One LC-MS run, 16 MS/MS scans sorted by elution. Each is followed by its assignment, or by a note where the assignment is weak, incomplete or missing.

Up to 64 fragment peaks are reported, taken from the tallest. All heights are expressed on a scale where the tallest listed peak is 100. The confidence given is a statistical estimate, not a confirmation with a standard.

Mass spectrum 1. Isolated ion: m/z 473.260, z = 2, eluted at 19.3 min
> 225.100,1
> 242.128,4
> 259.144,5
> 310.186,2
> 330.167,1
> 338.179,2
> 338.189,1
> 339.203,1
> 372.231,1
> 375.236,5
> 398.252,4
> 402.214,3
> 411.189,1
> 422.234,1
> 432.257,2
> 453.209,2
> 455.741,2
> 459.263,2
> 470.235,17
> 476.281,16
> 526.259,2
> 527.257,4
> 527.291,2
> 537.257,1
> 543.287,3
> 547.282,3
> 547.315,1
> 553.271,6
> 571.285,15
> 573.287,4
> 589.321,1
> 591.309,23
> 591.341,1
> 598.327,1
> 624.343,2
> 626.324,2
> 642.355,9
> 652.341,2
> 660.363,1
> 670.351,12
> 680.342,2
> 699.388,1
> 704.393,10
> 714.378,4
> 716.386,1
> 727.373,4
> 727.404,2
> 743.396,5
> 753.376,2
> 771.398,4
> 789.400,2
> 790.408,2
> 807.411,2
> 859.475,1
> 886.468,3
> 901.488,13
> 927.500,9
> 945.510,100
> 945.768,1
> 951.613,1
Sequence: [Formyl]-GRIDTVTR 0.90
Calculated monoisotopic mass: 944.5039 Da
Peak annotations: [(225.10, "b2-NH3"), (242.13, "b2"), (330.17, "int. IDT"), (338.18, "b3-NH3"), (375.24, "y3"), (422.23, "y7-NH3++"), (453.21, "b4-NH3"), (470.24, "b4"), (476.28, "y4"), (543.29, "a5"), (553.27, "b5-H2O"), (571.29, "b5"), (591.31, "y5"), (642.36, "a6"), (652.34, "b6-H2O"), (670.35, "b6"), (704.39, "y6"), (771.40, "b7"), (945.51, "parent")]

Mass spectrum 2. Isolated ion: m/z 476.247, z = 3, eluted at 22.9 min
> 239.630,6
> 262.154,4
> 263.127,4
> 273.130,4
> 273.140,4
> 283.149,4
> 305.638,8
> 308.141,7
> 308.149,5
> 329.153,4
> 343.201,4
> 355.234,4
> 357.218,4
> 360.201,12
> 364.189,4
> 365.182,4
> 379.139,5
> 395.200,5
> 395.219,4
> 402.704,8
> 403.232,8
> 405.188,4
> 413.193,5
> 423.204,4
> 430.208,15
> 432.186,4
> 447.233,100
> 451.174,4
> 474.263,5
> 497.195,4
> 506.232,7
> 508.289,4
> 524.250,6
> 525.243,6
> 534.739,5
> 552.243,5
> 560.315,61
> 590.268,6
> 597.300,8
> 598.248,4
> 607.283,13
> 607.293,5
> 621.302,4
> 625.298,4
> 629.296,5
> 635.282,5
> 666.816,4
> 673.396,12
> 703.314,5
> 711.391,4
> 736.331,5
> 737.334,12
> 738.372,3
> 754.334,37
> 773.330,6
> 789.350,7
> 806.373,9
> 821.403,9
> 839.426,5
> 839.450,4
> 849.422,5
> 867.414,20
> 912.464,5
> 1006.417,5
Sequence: K[Formyl]HETTELISANR 0.75; [Formyl]-KHETTELISANR 0.15
Peak annotations under the best match: [(360.20, "y3"), (395.20, "a3"), (405.19, "b3-H2O"), (423.20, "b3"), (430.21, "y4-NH3"), (447.23, "y4"), (506.23, "b4-H2O"), (524.25, "b4"), (560.32, "y5"), (597.30, "a5"), (607.28, "b5-H2O"), (625.30, "b5"), (673.40, "y6"), (736.33, "b6-H2O"), (754.33, "b6"), (839.43, "a7"), (849.42, "b7-H2O"), (867.41, "b7")]

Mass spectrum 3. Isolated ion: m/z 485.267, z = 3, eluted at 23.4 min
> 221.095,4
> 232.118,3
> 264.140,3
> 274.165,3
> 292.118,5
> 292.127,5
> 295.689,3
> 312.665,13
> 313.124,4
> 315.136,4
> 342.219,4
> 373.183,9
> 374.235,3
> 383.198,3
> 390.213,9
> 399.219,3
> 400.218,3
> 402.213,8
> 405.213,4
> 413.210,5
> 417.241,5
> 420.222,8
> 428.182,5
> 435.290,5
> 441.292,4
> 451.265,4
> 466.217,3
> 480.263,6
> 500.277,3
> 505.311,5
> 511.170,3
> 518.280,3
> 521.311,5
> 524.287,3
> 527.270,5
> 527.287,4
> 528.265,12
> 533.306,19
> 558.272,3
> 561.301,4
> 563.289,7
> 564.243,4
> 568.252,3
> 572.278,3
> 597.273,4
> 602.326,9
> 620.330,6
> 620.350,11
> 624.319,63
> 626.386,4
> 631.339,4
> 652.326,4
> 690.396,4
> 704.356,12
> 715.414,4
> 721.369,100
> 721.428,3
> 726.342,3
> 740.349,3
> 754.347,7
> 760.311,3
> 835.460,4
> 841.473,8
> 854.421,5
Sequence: SIKGYALPPHNSR[Methyl] 0.85; something unlisted 0.15
Calculated monoisotopic mass: 1452.7837 Da
Peak annotations: [(264.14, "y4++"), (312.67, "y5++"), (373.18, "y3-NH3"), (390.21, "y3"), (405.21, "int. GYAL"), (420.22, "int. KGYA"), (524.29, "b10-NH3++"), (527.27, "y4"), (563.29, "y10++"), (602.33, "b6-H2O"), (620.35, "b6"), (624.32, "y5"), (704.36, "y6-NH3"), (715.41, "b7-H2O"), (721.37, "y6")]

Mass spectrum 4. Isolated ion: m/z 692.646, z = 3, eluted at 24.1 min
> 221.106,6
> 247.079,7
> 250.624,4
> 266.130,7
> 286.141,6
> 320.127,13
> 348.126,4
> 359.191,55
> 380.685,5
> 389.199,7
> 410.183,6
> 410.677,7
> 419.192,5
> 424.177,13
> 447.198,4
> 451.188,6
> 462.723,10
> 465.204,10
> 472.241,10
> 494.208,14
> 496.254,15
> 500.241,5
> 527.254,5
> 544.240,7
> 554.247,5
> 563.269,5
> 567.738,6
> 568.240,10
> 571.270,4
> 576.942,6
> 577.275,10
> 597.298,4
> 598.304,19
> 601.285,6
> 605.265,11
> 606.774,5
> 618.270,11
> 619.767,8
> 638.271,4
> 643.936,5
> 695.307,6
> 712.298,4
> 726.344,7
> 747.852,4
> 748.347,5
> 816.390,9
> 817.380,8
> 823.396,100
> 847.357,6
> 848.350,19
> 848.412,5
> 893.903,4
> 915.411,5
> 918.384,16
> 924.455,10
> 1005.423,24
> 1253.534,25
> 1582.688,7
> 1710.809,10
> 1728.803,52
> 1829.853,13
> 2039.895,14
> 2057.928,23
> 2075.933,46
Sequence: [Formyl]-SMTPHQHASFTPETHPDK 0.80; something unlisted 0.20
Peak annotations: [(247.08, "b2"), (320.13, "a3"), (348.13, "b3"), (359.19, "y3"), (424.18, "b7++"), (451.19, "b8-NH3++"), (462.72, "y8++"), (494.21, "b9-H2O++"), (496.25, "y4"), (527.25, "y9-H2O++"), (567.74, "b10-H2O++"), (568.24, "b10-NH3++"), (571.27, "y10-NH3++"), (576.94, "y15+++"), (577.28, "y15+++ 13C"), (597.30, "y5"), (606.77, "y11-NH3++"), (618.27, "b11-H2O++"), (726.34, "y6"), (747.85, "y13++"), (748.35, "y13++ 13C"), (816.39, "y14++"), (823.40, "y7"), (847.36, "b7"), (918.38, "b8"), (924.46, "y8"), (1005.42, "b9"), (1253.53, "b11"), (1710.81, "y15-H2O"), (1728.80, "y15"), (1829.85, "y16"), (2075.93, "parent")]

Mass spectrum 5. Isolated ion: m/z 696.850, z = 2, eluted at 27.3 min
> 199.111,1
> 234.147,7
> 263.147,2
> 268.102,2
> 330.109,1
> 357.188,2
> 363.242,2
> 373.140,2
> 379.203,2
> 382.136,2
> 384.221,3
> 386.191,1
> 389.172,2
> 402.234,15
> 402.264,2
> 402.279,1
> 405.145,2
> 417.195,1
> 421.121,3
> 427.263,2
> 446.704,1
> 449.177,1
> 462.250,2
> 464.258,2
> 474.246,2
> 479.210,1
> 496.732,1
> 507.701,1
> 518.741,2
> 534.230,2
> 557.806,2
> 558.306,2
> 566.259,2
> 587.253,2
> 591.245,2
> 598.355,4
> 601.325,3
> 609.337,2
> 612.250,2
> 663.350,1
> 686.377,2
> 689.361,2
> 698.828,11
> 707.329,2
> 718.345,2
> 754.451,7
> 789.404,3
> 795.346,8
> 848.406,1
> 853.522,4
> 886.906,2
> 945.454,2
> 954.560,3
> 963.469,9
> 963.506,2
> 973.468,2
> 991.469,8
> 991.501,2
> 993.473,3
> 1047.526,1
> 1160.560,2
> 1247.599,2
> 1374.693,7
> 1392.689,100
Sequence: [Formyl]-YSC[Carbamidomethyl]TVRPVPASK 0.85; something unlisted 0.15
Calculated monoisotopic mass: 1391.6867 Da
Peak annotations: [(234.15, "y2"), (384.22, "y4-H2O"), (389.17, "b6-H2O++"), (402.23, "y4"), (421.12, "b3-H2O"), (427.26, "y8++"), (446.70, "b7++"), (557.81, "y10++"), (598.36, "y6"), (601.33, "y11++"), (754.45, "y7"), (795.35, "b6"), (853.52, "y8"), (954.56, "y9"), (963.47, "a8"), (973.47, "b8-H2O"), (991.47, "b8"), (1392.69, "parent")]

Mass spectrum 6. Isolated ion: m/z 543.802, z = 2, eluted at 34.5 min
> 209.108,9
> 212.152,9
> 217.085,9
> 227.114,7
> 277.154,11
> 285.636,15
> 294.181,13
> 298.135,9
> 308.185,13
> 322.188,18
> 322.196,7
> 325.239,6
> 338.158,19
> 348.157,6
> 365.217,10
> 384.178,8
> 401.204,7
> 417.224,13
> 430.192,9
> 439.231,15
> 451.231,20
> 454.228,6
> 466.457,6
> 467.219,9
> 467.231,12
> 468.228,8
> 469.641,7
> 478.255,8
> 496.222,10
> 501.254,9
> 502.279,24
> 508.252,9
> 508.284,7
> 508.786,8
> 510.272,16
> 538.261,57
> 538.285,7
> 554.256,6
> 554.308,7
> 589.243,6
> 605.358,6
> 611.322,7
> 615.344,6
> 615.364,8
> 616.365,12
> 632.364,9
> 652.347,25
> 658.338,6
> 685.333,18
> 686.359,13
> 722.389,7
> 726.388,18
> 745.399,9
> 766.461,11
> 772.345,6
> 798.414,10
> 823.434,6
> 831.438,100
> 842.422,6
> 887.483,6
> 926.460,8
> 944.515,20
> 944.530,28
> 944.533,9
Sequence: AALSELHAFK 0.99
Calculated monoisotopic mass: 1085.5869 Da
Peak annotations: [(277.15, "y2-NH3"), (294.18, "y2"), (308.19, "y5++"), (322.19, "int. LHA"), (365.22, "y3"), (401.20, "int. ALSE"), (451.23, "int. ELHA"), (454.23, "b5-H2O"), (502.28, "y4"), (508.28, "y9++"), (508.79, "y9++ 13C"), (615.36, "y5"), (722.39, "b7"), (831.44, "y7"), (944.52, "y8")]

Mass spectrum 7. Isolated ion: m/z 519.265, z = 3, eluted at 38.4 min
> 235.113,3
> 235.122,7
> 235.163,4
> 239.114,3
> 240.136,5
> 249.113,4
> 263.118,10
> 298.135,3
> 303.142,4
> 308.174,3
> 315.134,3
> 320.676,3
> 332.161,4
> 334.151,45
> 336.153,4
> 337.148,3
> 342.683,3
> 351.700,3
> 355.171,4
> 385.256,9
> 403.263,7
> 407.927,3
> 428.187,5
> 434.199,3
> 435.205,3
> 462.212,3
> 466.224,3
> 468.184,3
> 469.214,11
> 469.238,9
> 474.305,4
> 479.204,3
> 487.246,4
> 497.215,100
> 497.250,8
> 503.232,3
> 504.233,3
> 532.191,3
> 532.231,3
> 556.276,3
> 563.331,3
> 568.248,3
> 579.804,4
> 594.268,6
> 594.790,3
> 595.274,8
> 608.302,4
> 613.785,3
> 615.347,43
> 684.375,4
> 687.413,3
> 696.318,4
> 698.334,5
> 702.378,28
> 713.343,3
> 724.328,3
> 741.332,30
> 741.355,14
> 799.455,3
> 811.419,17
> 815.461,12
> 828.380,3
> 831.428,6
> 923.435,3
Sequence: [Formyl]-PHAYPFLSPDQKK 0.85; something unlisted 0.15
Calculated monoisotopic mass: 1554.7831 Da
Peak annotations: [(235.12, "a2"), (249.11, "b4++"), (263.12, "b2"), (308.17, "y5++"), (332.16, "int. AYP"), (334.15, "b3"), (342.68, "y6-H2O++"), (385.26, "y3-H2O"), (403.26, "y3"), (469.24, "int. PDQK"), (479.20, "b4-H2O"), (497.22, "b4"), (594.27, "b5"), (615.35, "y5"), (684.38, "y6-H2O"), (702.38, "y6"), (713.34, "a6"), (741.33, "b6"), (815.46, "y7"), (923.44, "b8-H2O")]

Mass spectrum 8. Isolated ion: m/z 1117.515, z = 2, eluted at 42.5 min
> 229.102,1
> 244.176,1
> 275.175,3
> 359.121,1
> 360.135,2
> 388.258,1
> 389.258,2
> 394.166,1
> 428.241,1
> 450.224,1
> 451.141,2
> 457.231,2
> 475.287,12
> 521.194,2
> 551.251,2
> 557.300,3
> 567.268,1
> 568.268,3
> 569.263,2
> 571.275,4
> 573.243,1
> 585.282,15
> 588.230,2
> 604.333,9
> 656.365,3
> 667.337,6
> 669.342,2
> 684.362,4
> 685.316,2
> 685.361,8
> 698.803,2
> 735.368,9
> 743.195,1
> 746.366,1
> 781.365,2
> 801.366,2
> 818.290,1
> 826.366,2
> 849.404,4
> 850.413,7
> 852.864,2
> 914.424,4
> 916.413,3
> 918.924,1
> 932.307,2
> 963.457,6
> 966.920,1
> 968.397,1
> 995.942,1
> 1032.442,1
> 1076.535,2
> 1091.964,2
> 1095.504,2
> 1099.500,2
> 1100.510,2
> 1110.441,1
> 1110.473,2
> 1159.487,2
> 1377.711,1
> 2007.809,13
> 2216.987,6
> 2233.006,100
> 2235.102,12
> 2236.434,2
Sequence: LIN[Deamidated]NEVDDEDINNMESIQK 0.70; LINN[Deamidated]EVDDEDINNMESIQK 0.25
Peak annotations under the best match: [(275.18, "y2"), (359.12, "int. N[Deamidated]NE"), (360.14, "int. NNM"), (388.26, "y3"), (475.29, "y4"), (567.27, "b5-H2O"), (568.27, "b5-NH3"), (585.28, "b5"), (604.33, "y5"), (656.37, "a6"), (667.34, "b6-NH3"), (684.36, "b6"), (735.37, "y6"), (781.37, "b7-H2O"), (849.40, "y7"), (914.42, "b8"), (963.46, "y8"), (1076.54, "y9"), (2007.81, "y17")]

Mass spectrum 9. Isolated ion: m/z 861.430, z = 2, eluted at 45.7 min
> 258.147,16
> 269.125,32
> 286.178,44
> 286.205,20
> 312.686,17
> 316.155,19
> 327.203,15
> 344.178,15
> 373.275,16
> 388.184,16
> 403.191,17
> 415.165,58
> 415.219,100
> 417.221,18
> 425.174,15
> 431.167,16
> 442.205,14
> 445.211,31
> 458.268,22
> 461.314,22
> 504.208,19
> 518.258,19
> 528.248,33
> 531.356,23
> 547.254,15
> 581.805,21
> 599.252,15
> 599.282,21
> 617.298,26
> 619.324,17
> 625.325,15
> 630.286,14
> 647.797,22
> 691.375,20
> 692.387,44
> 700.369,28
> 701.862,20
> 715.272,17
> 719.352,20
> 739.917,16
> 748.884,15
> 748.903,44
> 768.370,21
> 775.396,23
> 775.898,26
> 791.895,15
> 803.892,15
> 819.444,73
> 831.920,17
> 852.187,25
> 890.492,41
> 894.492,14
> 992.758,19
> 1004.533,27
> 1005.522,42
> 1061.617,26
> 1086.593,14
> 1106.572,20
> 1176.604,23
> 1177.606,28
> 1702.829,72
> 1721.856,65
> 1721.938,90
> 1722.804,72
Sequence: not identified

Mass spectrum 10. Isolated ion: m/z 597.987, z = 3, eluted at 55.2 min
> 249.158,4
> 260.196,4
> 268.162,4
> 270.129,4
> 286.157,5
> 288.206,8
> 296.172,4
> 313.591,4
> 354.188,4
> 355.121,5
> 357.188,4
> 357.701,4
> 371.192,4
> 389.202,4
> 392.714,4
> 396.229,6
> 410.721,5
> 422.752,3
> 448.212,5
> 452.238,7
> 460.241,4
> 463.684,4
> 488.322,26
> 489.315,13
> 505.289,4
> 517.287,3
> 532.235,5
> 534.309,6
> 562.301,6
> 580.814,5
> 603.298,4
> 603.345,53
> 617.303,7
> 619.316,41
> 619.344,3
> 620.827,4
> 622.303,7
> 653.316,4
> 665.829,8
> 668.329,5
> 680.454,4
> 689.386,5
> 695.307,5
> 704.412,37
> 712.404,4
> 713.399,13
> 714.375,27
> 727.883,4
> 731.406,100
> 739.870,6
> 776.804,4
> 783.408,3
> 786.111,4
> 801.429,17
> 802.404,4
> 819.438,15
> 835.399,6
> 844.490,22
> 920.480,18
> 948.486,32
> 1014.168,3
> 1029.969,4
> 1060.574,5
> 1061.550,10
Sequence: unidentified

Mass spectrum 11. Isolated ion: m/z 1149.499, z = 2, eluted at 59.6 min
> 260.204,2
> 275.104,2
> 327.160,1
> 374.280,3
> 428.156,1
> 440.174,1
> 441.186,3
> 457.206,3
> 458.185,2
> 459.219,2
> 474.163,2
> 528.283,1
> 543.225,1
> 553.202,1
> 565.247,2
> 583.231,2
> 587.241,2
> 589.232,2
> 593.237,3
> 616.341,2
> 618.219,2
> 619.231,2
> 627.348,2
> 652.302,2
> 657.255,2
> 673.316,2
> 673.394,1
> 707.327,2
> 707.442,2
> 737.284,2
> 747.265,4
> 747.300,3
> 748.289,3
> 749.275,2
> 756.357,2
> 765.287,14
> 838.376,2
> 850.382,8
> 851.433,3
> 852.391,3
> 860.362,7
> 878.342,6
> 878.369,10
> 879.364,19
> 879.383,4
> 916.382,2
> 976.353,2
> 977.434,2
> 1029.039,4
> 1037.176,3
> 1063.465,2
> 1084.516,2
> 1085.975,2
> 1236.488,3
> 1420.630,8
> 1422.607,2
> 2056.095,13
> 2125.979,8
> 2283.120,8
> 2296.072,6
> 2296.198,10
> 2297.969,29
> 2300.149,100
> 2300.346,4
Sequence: unknown

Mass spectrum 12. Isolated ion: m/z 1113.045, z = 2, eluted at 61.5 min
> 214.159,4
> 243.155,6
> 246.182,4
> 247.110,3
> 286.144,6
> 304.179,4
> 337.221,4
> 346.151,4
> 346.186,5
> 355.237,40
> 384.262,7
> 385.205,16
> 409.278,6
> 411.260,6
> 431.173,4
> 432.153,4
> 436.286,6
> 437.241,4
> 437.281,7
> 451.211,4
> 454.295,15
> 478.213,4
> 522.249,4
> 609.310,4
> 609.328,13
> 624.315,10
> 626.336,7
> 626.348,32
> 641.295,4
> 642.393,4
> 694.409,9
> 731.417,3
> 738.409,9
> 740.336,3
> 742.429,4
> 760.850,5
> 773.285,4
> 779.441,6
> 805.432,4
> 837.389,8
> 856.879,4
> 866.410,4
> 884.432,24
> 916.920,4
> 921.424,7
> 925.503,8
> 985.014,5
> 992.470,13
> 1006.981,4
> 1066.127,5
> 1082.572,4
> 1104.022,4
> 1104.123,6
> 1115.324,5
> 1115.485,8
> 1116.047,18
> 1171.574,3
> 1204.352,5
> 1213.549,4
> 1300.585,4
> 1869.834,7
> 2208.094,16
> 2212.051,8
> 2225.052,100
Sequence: not identified

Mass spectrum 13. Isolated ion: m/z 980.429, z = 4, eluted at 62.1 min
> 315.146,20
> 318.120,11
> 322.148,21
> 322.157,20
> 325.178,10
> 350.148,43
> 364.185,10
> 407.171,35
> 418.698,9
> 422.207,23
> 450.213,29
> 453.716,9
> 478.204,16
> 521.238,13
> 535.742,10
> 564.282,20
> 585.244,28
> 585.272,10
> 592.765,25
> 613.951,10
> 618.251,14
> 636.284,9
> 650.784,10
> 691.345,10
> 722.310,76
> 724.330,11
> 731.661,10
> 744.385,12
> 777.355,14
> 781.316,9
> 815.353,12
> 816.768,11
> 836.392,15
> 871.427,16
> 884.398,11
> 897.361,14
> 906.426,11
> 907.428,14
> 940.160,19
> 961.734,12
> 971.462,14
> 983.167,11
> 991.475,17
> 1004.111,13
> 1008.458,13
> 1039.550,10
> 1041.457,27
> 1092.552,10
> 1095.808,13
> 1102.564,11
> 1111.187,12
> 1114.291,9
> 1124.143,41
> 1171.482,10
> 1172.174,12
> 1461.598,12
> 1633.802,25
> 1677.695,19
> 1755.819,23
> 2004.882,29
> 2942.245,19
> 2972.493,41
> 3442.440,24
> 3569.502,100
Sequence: YWGAAAYLQTGYDDHWIIDTDYDNYAIHYSC[Carbamidomethyl]R with an M+2 precursor 0.70; YWGAAAYLQTGYDDHWIIDTDYDN[Deamidated]YAIHYSC[Carbamidomethyl]R with an M+1 precursor 0.15; YWGAAAYLQ[Deamidated]TGYDDHWIIDTDYDNYAIHYSC[Carbamidomethyl]R with an M+1 precursor 0.05
Peak annotations under the best match: [(315.15, "int. WGA"), (318.12, "y2-NH3"), (322.16, "a2"), (350.15, "b2"), (407.17, "b3"), (450.21, "a4"), (453.72, "y7++"), (478.20, "b4"), (585.24, "y4"), (722.31, "y5"), (906.43, "y7"), (907.43, "y7 13C"), (1677.70, "y13")]

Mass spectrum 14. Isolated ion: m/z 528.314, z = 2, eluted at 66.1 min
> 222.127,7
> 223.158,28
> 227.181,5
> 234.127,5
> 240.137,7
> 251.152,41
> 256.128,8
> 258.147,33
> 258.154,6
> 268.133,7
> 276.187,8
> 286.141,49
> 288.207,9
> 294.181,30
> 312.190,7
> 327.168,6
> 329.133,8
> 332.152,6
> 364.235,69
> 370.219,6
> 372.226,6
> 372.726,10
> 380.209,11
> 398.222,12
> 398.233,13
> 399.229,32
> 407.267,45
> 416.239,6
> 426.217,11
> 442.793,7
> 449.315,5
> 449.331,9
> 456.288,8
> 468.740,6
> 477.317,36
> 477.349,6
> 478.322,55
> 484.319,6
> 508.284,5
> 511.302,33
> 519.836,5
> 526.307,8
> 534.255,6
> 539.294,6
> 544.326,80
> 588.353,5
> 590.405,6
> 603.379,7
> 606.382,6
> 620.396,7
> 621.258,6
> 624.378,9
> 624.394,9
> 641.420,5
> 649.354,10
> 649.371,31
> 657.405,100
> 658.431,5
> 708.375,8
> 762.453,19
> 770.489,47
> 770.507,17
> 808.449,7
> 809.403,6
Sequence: [Formyl]-GSLIIHLFK 0.40; GS[Formyl]LIIHLFK 0.15; something unlisted 0.45
Peak annotations under the best match: [(223.16, "int. IH-CO"), (251.15, "int. IH"), (258.15, "a3"), (268.13, "b3-H2O"), (286.14, "b3"), (294.18, "y2"), (364.24, "int. IIH"), (372.73, "b7-H2O++"), (398.22, "int. HLF"), (399.23, "b4"), (407.27, "y3"), (477.32, "int. LIIH"), (511.30, "int. IHLF"), (544.33, "y4"), (649.37, "b6"), (657.41, "y5"), (762.45, "b7"), (770.49, "y6")]

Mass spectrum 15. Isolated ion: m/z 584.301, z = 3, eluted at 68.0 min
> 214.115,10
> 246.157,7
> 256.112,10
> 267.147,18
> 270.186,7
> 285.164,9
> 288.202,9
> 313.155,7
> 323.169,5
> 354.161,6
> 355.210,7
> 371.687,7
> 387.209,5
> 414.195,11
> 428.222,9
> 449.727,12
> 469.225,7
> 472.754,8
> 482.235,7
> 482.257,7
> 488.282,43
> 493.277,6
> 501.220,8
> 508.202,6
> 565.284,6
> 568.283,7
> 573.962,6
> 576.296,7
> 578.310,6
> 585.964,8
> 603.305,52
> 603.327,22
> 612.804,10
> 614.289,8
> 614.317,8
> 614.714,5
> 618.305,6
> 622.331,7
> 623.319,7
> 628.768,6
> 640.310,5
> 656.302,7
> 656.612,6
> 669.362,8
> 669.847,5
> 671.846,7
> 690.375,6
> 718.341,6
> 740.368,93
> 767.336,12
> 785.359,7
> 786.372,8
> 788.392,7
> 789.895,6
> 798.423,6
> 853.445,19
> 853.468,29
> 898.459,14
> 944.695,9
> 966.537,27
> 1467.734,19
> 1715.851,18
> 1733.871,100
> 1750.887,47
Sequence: [Formyl]-KQELEEILHDLEAR 0.75; K[Formyl]QELEEILHDLEAR 0.10; something unlisted 0.15
Peak annotations under the best match: [(246.16, "y2"), (267.15, "b2-H2O"), (414.20, "b3"), (449.73, "b7++"), (488.28, "y4"), (493.28, "int. EILH"), (501.22, "int. ELEE"), (578.31, "parent-H2O+++"), (603.31, "y5"), (612.80, "y10++"), (623.32, "b10-H2O++"), (669.36, "y11++"), (740.37, "y6"), (785.36, "b6"), (853.45, "y7"), (898.46, "b7"), (966.54, "y8"), (1750.89, "parent")]

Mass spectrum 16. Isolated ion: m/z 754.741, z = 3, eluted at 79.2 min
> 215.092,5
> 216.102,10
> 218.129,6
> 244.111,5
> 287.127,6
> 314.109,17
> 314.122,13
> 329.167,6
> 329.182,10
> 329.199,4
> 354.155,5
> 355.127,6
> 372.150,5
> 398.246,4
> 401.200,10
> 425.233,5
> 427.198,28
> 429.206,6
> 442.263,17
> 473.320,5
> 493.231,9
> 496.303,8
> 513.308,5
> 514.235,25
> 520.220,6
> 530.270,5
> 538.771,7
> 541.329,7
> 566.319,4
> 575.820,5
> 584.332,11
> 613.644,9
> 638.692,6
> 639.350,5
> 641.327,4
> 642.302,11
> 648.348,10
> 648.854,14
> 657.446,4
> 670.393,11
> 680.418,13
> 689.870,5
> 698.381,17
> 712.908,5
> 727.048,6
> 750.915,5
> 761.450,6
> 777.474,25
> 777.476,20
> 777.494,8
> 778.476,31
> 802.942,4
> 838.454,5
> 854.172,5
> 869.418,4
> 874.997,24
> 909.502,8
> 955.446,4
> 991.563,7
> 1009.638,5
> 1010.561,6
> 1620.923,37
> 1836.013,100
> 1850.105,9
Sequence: C[Pyro-carbamidomethyl]VALSQLLVEQNFPAIAIHR 0.40; something unlisted 0.60
Peak annotations: [(314.12, "b3"), (329.18, "int. LSQ"), (372.15, "int. EQN"), (427.20, "b4"), (442.26, "int. LSQL"), (496.30, "y4"), (514.24, "b5"), (639.35, "y11-H2O++"), (642.30, "b6"), (648.35, "y11++"), (648.85, "y11++ 13C"), (680.42, "y6"), (777.47, "y7"), (875.00, "y15++"), (909.50, "y16-H2O++"), (1010.56, "y18++"), (1620.92, "y14"), (1836.01, "y16")]

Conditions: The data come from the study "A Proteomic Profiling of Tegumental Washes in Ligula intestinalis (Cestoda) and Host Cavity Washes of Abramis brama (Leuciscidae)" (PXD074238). Conditions of this sample: extract: PBS wash with protease inhibitors. Digestion was done with trypsin. The mass spectrometer was timsTOF Pro.